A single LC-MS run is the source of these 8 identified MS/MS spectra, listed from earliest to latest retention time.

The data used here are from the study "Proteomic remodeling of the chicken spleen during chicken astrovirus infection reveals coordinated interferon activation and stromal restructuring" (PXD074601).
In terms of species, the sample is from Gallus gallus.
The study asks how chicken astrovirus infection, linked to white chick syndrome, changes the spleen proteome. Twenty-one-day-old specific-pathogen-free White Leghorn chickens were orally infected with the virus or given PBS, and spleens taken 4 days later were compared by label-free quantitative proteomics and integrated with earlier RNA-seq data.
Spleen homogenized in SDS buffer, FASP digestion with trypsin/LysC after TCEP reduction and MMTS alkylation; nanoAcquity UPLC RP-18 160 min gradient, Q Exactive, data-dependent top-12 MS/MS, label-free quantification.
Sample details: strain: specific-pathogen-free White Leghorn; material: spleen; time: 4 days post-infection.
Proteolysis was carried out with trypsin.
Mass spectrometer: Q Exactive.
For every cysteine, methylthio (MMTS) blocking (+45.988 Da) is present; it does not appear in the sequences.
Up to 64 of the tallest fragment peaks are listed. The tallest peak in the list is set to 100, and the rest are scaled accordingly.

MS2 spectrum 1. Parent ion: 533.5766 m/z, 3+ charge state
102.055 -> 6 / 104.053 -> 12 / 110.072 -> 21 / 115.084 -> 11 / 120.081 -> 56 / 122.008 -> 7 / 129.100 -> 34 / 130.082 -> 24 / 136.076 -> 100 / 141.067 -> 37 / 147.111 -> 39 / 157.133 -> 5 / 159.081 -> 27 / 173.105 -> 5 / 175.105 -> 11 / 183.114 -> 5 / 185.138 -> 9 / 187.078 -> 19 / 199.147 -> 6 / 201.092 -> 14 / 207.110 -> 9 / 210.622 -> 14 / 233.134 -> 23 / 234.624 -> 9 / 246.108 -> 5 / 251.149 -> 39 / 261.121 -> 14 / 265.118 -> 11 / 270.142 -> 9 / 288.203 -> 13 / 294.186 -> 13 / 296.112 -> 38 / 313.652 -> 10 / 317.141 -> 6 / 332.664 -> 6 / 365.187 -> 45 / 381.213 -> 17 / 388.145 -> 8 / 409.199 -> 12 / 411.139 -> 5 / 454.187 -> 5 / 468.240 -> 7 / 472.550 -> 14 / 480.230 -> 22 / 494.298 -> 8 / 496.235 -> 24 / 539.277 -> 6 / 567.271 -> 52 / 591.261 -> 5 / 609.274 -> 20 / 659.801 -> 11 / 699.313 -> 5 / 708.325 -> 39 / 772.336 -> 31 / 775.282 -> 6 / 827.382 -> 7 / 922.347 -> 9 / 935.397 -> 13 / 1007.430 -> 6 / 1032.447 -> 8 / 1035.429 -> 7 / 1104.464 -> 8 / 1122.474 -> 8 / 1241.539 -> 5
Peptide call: LHNMAPYYEALCK
Estimated confidence: high
Other contenders: none
Fragment assignments: 147.111 = y1 +K, 296.112 = y2 +C, 409.199 = y3 +L, 480.230 = y4 +A, 609.274 = y5 +E, 772.336 = y6 +Y, 935.397 = y7 +Y, 1032.447 = y8 +P, 251.149 = b2 +LH, 365.187 = b3 +N, 496.235 = b4 +M, 567.271 = b5 +A, 332.664 = b6²⁺ +P, 827.382 = b7 +Y, 591.261 = y5-H2O, 468.240 = a4, 539.277 = a5, 261.121 = int PY, 454.187 = int HNMA, 102.055 = imm(E), 104.053 = imm(M), 110.072 = imm(H), 136.076 = imm(Y)

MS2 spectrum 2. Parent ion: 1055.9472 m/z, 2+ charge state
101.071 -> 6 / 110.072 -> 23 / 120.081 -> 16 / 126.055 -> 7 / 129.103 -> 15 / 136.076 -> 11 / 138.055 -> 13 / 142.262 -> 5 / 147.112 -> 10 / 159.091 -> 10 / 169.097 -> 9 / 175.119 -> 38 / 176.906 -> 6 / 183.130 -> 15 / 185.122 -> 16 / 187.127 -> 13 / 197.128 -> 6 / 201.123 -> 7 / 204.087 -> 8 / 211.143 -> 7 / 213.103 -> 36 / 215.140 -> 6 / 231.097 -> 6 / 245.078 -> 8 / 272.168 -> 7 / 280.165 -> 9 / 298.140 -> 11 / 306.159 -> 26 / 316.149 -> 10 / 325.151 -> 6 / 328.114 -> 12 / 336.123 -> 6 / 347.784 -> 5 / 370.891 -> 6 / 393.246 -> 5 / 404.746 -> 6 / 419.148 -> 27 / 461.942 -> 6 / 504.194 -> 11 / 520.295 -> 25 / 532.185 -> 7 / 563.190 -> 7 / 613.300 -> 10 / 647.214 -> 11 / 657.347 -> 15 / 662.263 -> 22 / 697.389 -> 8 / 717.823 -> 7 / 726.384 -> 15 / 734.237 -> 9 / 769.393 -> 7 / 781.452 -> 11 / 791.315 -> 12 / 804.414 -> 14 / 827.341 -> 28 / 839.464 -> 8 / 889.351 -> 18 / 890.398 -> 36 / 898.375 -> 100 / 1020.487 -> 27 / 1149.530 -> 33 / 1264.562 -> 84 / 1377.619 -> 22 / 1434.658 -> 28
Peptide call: LSDPDCGIDEESFHTIMR
Estimated confidence: high
Other contenders: none
Fragment assignments: 175.119 = y1 +R, 306.159 = y2 +M, 520.295 = y4 +TI, 657.347 = y5 +H, 804.414 = y6 +F, 1020.487 = y8 +ES, 1149.530 = y9 +E, 1264.562 = y10 +D, 1434.658 = y12 +GI, 898.375 = y15²⁺ +PDC, 201.123 = b2 +LS, 316.149 = b3 +D, 734.237 = b7, 298.140 = b3-H2O, 197.128 = int TI-H2O, 215.140 = int TI, 245.078 = int DE, 328.114 = int DPD, 532.185 = int PDCGI, 647.214 = int PDCGID, 110.072 = imm(H), 120.081 = imm(F)

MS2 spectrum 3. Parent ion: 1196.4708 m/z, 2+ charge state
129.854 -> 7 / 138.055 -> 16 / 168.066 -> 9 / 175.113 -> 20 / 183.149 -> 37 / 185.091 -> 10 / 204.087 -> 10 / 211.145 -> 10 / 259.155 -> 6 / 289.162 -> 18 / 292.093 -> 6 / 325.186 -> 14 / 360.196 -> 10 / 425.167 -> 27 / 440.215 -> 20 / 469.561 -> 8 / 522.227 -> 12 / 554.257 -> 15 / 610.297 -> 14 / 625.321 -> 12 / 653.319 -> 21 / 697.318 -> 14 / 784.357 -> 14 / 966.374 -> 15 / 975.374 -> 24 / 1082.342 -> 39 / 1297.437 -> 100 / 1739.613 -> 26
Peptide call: (-17.03)-QETTPINDNVSQCCSSSYANR
Estimated confidence: fairly high
Other contenders: none
Fragment assignments: 289.162 = y2 +NR, 360.196 = y3 +A, 610.297 = y5 +SY, 697.318 = y6 +S, 784.357 = y7 +S, 1082.342 = y9 +CC, 1297.437 = y11 +SQ, 1739.613 = y15, 975.374 = y17²⁺ +PI, 653.319 = b6, 966.374 = y17-H2O²⁺, 425.167 = b4-H2O, 522.227 = b5-H2O, 183.149 = int PI-CO, 211.145 = int PI, 325.186 = int PIN, 440.215 = int PIND, 554.257 = int PINDN

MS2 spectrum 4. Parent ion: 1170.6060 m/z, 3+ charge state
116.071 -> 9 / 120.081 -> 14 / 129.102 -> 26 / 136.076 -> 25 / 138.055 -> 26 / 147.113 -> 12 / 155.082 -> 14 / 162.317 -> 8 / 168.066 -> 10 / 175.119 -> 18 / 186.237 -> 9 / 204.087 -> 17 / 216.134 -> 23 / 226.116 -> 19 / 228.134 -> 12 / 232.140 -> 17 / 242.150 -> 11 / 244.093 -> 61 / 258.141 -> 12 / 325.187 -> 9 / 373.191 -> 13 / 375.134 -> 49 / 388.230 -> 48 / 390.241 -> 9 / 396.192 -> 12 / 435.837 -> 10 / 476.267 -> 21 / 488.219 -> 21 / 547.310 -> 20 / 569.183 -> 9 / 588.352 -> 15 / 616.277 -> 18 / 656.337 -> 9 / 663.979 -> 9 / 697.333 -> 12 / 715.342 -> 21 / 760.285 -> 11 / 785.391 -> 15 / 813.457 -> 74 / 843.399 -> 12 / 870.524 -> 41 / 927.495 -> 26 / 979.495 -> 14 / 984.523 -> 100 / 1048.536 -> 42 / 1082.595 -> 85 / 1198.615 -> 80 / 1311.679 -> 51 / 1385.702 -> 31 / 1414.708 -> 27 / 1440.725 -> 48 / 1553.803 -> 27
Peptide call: LISKPQNLNDAYGPPSNFLEIDVGNPQTVGVGR
Estimated confidence: fairly high
Other contenders: none
Fragment assignments: 175.119 = y1 +R, 232.140 = y2 +G, 388.230 = y4 +GV, 588.352 = y6 +TV, 813.457 = y8 +PQ, 927.495 = y9 +N, 984.523 = y10 +G, 1198.615 = y12 +DV, 1311.679 = y13 +I, 1440.725 = y14 +E, 1553.803 = y15 +L, 1048.536 = y20²⁺, 1414.708 = b13, 155.082 = int GP, 216.134 = int SK, 228.134 = int NL, 656.337 = int PPSNFL, 120.081 = imm(F), 136.076 = imm(Y)

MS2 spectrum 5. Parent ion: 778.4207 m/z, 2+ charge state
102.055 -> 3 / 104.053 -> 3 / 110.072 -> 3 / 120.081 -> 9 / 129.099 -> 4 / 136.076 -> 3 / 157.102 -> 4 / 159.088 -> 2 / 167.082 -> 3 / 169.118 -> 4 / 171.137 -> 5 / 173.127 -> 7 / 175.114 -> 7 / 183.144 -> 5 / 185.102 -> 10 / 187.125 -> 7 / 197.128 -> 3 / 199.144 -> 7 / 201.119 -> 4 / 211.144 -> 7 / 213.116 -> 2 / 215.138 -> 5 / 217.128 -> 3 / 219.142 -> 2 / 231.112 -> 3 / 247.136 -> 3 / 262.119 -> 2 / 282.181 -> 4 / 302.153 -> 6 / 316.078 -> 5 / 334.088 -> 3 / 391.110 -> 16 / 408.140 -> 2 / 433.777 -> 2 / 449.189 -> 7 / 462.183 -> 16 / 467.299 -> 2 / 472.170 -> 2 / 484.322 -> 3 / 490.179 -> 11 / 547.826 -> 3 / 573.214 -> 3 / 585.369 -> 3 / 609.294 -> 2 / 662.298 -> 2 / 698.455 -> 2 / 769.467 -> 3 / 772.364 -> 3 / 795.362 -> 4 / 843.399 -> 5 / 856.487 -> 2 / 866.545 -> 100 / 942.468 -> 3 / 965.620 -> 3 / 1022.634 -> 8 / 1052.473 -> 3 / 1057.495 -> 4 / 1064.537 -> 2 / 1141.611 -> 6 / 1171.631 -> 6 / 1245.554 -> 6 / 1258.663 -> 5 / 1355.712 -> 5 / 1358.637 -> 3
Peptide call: SLPSCGVPAITPVIR
Estimated confidence: high
Other contenders: none
Fragment assignments: 484.322 = y4, 585.369 = y5 +T, 698.455 = y6 +I, 866.545 = y8 +PA, 433.777 = y8²⁺, 965.620 = y9 +V, 1022.634 = y10 +G, 1171.631 = y11 +C, 1258.663 = y12 +S, 1355.712 = y13 +P, 467.299 = y4-NH3, 573.214 = b6-H2O, 173.127 = a2, 282.181 = int PAI, 316.078 = int PSC-H2O, 334.088 = int PSC, 391.110 = int PSCG, 490.179 = int PSCGV

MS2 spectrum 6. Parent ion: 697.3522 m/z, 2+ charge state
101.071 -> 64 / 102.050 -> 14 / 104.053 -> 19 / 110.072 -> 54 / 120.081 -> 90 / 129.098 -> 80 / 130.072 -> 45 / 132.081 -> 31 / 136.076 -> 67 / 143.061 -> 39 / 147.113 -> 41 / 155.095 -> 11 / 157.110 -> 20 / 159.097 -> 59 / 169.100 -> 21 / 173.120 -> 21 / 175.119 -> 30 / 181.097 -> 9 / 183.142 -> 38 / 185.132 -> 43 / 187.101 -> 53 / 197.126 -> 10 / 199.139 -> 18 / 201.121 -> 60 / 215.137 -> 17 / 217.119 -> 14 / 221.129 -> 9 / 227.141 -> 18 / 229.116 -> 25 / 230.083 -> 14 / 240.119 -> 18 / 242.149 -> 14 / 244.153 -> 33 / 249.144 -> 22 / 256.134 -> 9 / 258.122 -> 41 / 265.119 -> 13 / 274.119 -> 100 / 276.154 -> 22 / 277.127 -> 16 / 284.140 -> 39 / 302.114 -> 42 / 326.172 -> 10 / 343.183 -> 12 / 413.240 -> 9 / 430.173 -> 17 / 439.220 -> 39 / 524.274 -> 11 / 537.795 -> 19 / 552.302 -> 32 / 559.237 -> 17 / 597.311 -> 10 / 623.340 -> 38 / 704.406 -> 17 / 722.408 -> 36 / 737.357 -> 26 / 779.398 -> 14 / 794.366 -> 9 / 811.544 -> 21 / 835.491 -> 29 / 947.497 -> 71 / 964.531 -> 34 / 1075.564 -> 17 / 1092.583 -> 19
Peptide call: DWQEIVALYEK
Estimated confidence: high
Other contenders: none
Fragment assignments: 147.113 = y1 +K, 276.154 = y2 +E, 439.220 = y3 +Y, 552.302 = y4 +L, 623.340 = y5 +A, 722.408 = y6 +V, 835.491 = y7 +I, 964.531 = y8 +E, 1092.583 = y9 +Q, 302.114 = b2 +DW, 430.173 = b3 +Q, 704.406 = y6-H2O, 947.497 = y8-NH3, 1075.564 = y9-NH3, 537.795 = y9-H2O²⁺, 274.119 = a2, 413.240 = int EIVA, 101.071 = imm(Q), 136.076 = imm(Y)

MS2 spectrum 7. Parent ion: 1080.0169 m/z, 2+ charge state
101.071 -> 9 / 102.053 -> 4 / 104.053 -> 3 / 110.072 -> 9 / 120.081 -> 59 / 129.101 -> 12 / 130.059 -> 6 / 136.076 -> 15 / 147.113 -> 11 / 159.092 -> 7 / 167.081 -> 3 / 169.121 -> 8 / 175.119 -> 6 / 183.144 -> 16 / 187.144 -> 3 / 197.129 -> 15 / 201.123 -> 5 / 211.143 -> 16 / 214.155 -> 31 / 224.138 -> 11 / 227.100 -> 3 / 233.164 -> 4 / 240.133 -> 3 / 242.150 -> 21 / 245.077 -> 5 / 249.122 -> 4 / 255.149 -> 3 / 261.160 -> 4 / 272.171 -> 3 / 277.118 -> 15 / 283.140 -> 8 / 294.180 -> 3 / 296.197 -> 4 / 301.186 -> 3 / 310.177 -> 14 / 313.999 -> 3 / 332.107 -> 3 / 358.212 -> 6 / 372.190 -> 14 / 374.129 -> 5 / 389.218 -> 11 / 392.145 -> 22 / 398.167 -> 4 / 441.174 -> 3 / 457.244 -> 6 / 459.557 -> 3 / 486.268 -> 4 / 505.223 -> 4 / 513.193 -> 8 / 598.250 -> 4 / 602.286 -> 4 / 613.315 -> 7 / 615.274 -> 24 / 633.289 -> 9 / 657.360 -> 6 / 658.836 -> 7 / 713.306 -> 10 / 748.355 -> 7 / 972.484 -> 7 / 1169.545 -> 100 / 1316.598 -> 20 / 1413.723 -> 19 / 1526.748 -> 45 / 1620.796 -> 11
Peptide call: QLFEDPLFPANDDSLFYK
Estimated confidence: high
Other contenders: none
Fragment assignments: 147.113 = y1 +K, 310.177 = y2 +Y, 457.244 = y3 +F, 657.360 = y5 +SL, 1169.545 = y10, 1526.748 = y13 +PLF, 242.150 = b2 +QL, 389.218 = b3 +F, 633.289 = b5 +ED, 129.101 = y1-H2O, 224.138 = b2-H2O, 372.190 = b3-NH3, 615.274 = b5-H2O, 713.306 = b6-NH3, 972.484 = b8-H2O, 101.071 = a1, 214.155 = a2, 201.123 = int SL, 211.143 = int PL, 233.164 = int LF-CO, 245.077 = int ED, 249.122 = int FE-CO, 261.160 = int LF, 277.118 = int FE, 283.140 = int PAN, 358.212 = int PLF, 392.145 = int FED, 398.167 = int PAND, 513.193 = int PANDD, 120.081 = imm(F), 136.076 = imm(Y)

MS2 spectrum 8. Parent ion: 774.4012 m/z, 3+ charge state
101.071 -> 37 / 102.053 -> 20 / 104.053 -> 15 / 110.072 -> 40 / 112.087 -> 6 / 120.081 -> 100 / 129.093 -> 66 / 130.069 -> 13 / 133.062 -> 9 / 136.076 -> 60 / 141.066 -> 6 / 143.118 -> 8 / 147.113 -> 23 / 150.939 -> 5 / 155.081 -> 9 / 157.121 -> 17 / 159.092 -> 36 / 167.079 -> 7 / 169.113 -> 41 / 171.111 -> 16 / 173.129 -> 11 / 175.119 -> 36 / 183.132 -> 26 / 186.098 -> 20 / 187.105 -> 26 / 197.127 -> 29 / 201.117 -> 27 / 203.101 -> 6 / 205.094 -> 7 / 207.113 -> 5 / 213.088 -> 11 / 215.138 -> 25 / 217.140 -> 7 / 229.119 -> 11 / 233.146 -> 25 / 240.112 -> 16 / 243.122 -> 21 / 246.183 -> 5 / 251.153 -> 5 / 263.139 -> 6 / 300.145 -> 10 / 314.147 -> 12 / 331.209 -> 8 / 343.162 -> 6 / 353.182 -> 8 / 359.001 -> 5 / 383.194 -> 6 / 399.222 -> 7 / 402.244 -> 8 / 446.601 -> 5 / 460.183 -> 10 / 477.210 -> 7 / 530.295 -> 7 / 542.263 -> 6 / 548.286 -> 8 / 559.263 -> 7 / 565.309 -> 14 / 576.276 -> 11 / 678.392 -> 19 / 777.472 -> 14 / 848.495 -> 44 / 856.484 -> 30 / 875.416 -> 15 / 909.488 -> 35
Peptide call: QGQYVPMAIEEQVAVIYAGVR
Estimated confidence: high
Other contenders: none
Fragment assignments: 175.119 = y1 +R, 331.209 = y3 +GV, 402.244 = y4 +A, 565.309 = y5 +Y, 678.392 = y6 +I, 777.472 = y7 +V, 848.495 = y8 +A, 314.147 = b3 +QGQ, 477.210 = b4 +Y, 576.276 = b5 +V, 875.416 = b8 +PMA, 548.286 = y5-NH3, 460.183 = b4-NH3, 101.071 = a1, 542.263 = int PMAIE, 104.053 = imm(M), 112.087 = imm(R-NH3), 136.076 = imm(Y)